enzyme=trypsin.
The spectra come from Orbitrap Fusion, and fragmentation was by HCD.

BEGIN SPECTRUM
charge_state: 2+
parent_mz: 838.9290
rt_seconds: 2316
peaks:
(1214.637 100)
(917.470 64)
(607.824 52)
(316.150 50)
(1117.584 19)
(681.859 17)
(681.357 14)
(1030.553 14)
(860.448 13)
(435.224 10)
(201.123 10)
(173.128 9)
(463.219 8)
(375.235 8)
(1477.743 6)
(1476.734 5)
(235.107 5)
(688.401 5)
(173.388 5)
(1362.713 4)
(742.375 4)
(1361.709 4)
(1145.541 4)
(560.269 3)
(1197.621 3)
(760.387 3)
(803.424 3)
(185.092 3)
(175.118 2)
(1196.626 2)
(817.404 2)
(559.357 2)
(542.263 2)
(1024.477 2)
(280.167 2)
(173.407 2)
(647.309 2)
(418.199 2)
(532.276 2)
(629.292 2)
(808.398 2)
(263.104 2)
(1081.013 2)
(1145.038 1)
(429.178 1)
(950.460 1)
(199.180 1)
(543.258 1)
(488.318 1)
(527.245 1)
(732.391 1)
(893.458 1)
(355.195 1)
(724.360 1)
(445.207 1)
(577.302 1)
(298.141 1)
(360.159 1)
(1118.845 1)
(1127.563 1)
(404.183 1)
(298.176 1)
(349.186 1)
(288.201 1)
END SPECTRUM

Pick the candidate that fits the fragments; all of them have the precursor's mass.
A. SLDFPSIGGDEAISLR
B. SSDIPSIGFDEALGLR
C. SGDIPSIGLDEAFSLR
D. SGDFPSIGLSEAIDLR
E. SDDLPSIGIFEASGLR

The peptide is SLDFPSIGGDEAISLR (A). Counting the matched b and y ions gives 23 for A, 2 for B, 3 for C, 3 for D and 2 for E.

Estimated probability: 99%
Ions assigned: y12 at 1214.637 | y9 at 917.470 | y12 2+ at 607.824 | b3 at 316.150 | y11 at 1117.584 | y13 2+ isotope at 681.859 | y13 2+ at 681.357 | y10 at 1030.553 | y8 at 860.448 | a4 at 435.224 | b2 at 201.123 | a2 at 173.128 | b4 at 463.219 | y3 at 375.235 | y14 isotope at 1477.743 | y14 at 1476.734 | int(DF-CO) at 235.107 | y6 at 688.401 | y13 isotope at 1362.713 | b7-H2O at 742.375 | y13 at 1361.709 | b5 at 560.269 | y12-NH3 at 1197.621 | b7 at 760.387 | y7 at 803.424 | int(PS) at 185.092 | y1 at 175.118 | y12-H2O at 1196.626 | b8 at 817.404 | y5 at 559.357 | b5-H2O at 542.263 | int(PSI-H2O) at 280.167 | b6 at 647.309 | a5 at 532.276 | b6-H2O at 629.292 | int(DF) at 263.104 | y4 at 488.318 | int(PSIGGD) at 527.245 | a7 at 732.391 | int(PSIG) at 355.195 | b4-H2O at 445.207 | b3-H2O at 298.141 | int(PSI) at 298.176 | y2 at 288.201